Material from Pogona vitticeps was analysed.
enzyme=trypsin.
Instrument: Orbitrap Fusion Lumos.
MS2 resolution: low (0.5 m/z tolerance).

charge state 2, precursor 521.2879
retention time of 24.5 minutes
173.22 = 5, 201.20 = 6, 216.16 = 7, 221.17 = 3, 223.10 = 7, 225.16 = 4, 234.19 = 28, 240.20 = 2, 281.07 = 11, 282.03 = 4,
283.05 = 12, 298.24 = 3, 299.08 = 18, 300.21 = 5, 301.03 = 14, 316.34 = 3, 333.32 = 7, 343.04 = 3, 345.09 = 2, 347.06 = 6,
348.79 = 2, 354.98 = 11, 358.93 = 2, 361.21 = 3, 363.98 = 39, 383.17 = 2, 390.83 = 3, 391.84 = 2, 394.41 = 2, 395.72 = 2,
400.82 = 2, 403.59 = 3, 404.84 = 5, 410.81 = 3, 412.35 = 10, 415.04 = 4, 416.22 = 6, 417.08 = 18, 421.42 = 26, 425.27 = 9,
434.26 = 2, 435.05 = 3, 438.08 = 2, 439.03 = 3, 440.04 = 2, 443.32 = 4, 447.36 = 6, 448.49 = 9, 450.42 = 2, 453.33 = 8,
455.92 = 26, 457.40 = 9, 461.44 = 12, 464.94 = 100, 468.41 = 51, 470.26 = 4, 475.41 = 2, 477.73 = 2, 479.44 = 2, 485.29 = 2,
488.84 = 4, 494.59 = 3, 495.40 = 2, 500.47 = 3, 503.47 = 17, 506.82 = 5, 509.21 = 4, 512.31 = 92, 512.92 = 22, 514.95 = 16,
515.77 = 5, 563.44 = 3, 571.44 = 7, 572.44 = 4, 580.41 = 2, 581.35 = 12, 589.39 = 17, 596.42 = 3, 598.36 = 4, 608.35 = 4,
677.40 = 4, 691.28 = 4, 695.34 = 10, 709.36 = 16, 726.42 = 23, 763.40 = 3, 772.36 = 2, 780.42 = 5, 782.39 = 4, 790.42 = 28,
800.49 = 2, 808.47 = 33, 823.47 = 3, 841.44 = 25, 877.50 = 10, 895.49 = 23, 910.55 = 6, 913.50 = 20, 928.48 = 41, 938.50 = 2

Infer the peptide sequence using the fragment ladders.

Converting the precursor at m/z 521.2879 (2+) to neutral mass gives 1040.561 Da.

y series from the C-terminal end, starting value H2O + H+ (19.018):
y2 234.19: +215.17 = tentatively K/Q + S, or N + T, order unknown
y3 333.32: +99.13 = V
y4 461.44: +128.12 = K/Q
y5 589.39: +127.95 = K/Q
y6 726.42: +137.03 = H
y7 841.44: +115.02 = D
y8 928.48: +87.04 = S
Intact peptide (MH+) less the final y ion: 113.09 = L/I

From a start of one proton (1.007), the b ions read from the N-terminal end:
b2 201.20: +200.19 = tentatively A + E, or L/I + S, or T + V, order unknown
b4 453.33: +252.13 = tentatively D + H, order unknown
b5 581.35: +128.02 = K/Q
b6 709.36: +128.01 = K/Q
b7 808.47: +99.11 = V
b8 895.49: +87.02 = S
From the last b ion to the whole peptide (MH+ - H2O): 128.07 = K/Q

The peptide that matches is ISDHQKVSK, with a calculated mass of 1040.561 Da. The mass differences alone cannot distinguish L from I or K from Q.

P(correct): 0.99
Peak labels: 173.22 is a2 | 201.20 is b2 | 216.16 is y2-H2O | 234.19 is y2 | 298.24 is b3-H2O | 333.32 is y3 | 363.98 is y6(2+) | 412.35 is y7-H2O(2+) | 421.42 is y7(2+) | 425.27 is a4 | 443.32 is y4-H2O | 448.49 is b8(2+) | 453.33 is b4 | 455.92 is y8-H2O(2+) | 461.44 is y4 | 464.94 is y8(2+) | 512.31 is precursor-H2O(2+) | 571.44 is y5-H2O | 581.35 is b5 | 589.39 is y5 | 691.28 is b6-H2O | 709.36 is b6 | 726.42 is y6 | 790.42 is b7-H2O | 808.47 is b7 | 823.47 is y7-H2O | 841.44 is y7 | 877.50 is b8-H2O | 895.49 is b8 | 910.55 is y8-H2O | 928.48 is y8